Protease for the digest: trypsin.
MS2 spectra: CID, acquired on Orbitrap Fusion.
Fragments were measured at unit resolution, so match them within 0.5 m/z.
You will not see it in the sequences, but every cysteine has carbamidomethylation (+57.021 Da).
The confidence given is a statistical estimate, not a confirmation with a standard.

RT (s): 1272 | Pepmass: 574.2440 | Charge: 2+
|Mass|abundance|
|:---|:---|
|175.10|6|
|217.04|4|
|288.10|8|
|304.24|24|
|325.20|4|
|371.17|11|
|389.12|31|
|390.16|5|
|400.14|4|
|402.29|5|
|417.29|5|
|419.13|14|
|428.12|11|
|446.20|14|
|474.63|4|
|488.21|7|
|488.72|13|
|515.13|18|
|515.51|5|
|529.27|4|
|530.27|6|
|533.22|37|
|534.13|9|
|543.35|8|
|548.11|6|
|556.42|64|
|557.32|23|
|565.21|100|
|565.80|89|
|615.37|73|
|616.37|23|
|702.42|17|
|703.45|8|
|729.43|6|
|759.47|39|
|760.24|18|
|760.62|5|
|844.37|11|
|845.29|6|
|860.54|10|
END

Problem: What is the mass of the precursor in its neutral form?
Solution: A neutral mass of 1146.473 Da follows from (m/z − 1.00728) × 2.

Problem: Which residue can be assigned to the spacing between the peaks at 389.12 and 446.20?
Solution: Gap 57.08: glycine (G), residue mass 57.02.

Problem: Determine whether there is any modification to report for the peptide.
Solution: No modifications to list.

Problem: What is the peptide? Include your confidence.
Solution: GDDTGSPVDER
Est. probability: 99%
Alternative assignments: -

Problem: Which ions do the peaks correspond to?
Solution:
- 175.10: y1
- 288.10: b3
- 304.24: y2
- 371.17: b4-H2O
- 389.12: b4
- 390.16: b4 13C
- 402.29: y3-NH3
- 419.13: y3
- 428.12: b5-H2O
- 446.20: b5
- 488.21: y9^2
- 515.13: b6-H2O
- 533.22: b6
- 534.13: b6 13C
- 565.21: precursor-H2O^2
- 615.37: y5
- 616.37: y5 13C
- 702.42: y6
- 703.45: y6 13C
- 729.43: b8
- 759.47: y7
- 844.37: b9
- 845.29: b9 13C
- 860.54: y8

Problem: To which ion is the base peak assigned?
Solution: m/z 565.21, ion precursor-H2O^2, the whole peptide after loss of water.

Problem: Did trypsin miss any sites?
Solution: No, none.

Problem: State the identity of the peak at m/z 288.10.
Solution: m/z 288.10 is assigned as b3, that is, the first 3 residues (GDD), charge 1+.

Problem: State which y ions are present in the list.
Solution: y1, y2, y3, y5, y6, y7, y8 and y9.